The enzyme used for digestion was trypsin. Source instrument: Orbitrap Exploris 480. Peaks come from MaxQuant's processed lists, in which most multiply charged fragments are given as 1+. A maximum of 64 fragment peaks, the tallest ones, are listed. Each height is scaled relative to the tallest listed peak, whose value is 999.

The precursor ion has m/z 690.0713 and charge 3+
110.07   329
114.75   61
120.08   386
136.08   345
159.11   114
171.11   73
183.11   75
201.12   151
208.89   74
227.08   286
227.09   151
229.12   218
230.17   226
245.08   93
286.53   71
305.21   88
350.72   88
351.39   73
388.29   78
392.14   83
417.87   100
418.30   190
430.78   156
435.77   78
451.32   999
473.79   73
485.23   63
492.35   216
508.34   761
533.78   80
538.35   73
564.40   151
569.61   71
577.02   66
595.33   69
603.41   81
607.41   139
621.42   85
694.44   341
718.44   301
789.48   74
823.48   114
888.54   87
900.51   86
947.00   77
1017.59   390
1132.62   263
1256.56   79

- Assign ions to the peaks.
  451.32 → y1
508.34 → y2
607.41 → y3
694.44 → y4
823.48 → y5
171.11 → b2
603.41 → b3
718.44 → b4
789.48 → b5
888.54 → b6
1017.59 → b7
1132.62 → b8
350.72 → b4-H2O++
435.77 → b6-H2O++
201.12 → internal VE-CO
229.12 → internal VE
245.08 → internal ED
305.21 → whole tag

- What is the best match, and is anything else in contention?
  LGK(+304.21)DAVEDLESVGK(+304.21), 0.90

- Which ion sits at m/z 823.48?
  Ion y5 is the peak at m/z 823.48: the last 5 residues (ESVGK), charge 1+.

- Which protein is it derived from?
  Dermcidin (DCD, P81605, Homo sapiens), residues 83 to 96.

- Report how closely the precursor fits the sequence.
  Error in ppm: +10.2 (calculated m/z 690.0642).